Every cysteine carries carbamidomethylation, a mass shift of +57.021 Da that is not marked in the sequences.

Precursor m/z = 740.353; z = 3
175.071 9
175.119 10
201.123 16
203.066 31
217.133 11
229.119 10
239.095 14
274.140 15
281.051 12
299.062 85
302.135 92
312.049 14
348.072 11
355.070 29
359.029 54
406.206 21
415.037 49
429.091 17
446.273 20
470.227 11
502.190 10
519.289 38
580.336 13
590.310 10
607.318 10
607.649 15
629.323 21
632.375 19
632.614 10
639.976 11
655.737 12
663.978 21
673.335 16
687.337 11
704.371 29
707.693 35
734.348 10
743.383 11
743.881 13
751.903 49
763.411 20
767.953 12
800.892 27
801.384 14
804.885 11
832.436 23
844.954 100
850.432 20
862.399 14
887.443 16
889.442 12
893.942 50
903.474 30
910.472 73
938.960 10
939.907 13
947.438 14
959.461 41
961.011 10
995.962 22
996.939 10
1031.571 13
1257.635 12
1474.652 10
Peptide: SDVMSVDIDKKAS(ph)MIISGSR
Confidence: 0.99
Chemical formula: C88H156N25O35PS2
Explained intensity: 57%
Observed mass: 2218.037 Da
Order not shown by the fragments: S1-D2, I8-D9, K10-S13, S17-S19
Ion assignments: 844.954 = y16-H3PO4^2, 302.135 = b3, 910.472 = y17-H3PO4^2, 893.942 = y16^2, 751.903 = y14-H3PO4^2, 959.461 = y17^2, 519.289 = y5, 707.693 = parent-H3PO4^3, 203.066 = b2, 903.474 = y9-H3PO4, 800.892 = y14^2, 832.436 = y8-H3PO4, 406.206 = y4, 629.323 = y11^2, 763.411 = y7, 850.432 = y15^2, 632.375 = y6, 201.123 = internal IS, 274.140 = a3, 801.384 = y14^2 13C, 580.336 = y11-H3PO4^2, 1031.571 = y10-H3PO4, 743.881 = y13^2 13C, 1257.635 = y11, 639.976 = y17^3, 743.383 = y13^2, 229.119 = internal DI, 175.119 = y1, 734.348 = parent-H2O^3, 175.071 = a2

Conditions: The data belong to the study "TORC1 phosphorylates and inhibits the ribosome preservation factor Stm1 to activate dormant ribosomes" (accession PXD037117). Organisms in this study: Saccharomyces cerevisiae and Homo sapiens. Conditions of this sample: extract: phosphopeptides (Fe(III)-IMAC enrichment). Instrument used: Orbitrap Fusion Lumos.